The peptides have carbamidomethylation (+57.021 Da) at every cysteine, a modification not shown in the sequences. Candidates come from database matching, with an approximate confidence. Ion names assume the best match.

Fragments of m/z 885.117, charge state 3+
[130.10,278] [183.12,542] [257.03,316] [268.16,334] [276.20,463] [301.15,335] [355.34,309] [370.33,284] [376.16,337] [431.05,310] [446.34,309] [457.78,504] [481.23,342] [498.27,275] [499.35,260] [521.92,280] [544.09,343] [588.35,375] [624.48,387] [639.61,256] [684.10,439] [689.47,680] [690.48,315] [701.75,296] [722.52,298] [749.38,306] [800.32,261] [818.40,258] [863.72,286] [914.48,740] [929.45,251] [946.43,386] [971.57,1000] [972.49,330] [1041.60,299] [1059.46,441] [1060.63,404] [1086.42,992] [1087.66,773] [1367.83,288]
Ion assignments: {"276.20": "y2", "446.34": "y4", "588.35": "y6", "689.47": "y7", "914.48": "y9", "457.78": "y9++", "971.57": "y10", "1086.42": "y11", "749.38": "y16++", "818.40": "b7", "946.43": "b8", "1059.46": "b9", "130.10": "y1-NH3", "800.32": "b7-H2O", "929.45": "b8-NH3", "1041.60": "b9-H2O", "690.48": "y7 13C", "972.49": "y10 13C"}
ID: EGMMLQQQLPLGAGLDGPQTAAAVEK
Match confidence: 0.90
PTMs: none
Bond coverage: 11 of 25

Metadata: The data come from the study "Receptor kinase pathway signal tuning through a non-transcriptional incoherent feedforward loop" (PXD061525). Sample source (organism): Arabidopsis thaliana. Sample conditions: treatment: CLE45 peptide; material: seedlings; dose: 20 nM; time: 2 h treatment; extract: anti-GFP immunoprecipitate, MAKR5 gel band 60-100 kDa. The protein sample was treated with trypsin for digestion. Note that the instrument was Orbitrap Fusion. Expect fragment mass errors of up to 0.5 m/z.